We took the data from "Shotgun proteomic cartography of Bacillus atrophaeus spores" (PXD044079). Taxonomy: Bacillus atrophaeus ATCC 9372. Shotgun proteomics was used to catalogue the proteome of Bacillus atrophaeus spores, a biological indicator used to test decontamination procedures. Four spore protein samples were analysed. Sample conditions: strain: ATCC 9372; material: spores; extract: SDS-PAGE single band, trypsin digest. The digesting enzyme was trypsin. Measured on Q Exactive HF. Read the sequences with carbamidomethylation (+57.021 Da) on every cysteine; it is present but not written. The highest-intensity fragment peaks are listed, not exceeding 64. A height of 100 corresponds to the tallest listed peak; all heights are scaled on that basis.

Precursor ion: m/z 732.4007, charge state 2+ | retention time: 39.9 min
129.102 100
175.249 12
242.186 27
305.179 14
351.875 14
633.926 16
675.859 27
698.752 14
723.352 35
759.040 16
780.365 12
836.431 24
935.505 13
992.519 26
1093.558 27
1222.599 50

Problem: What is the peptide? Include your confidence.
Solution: LKETGVLTGDTTTK
Match confidence: 0.99

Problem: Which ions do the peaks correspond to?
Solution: 129.102 [y1-18] | 242.186 [b2] | 675.859 [y13^2] | 723.352 [y7] | 836.431 [y8] | 935.505 [y9] | 992.519 [y10] | 1093.558 [y11] | 1222.599 [y12]

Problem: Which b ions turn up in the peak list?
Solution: b2.

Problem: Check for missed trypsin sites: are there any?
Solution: 1 found, after K2.

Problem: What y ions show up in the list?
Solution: y7, y8, y9, y10, y11, y12 and y13.

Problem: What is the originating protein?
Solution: Carboxy-terminal processing protease (BATR1942_08490, A0ABM5LXJ9), residues 426 to 439.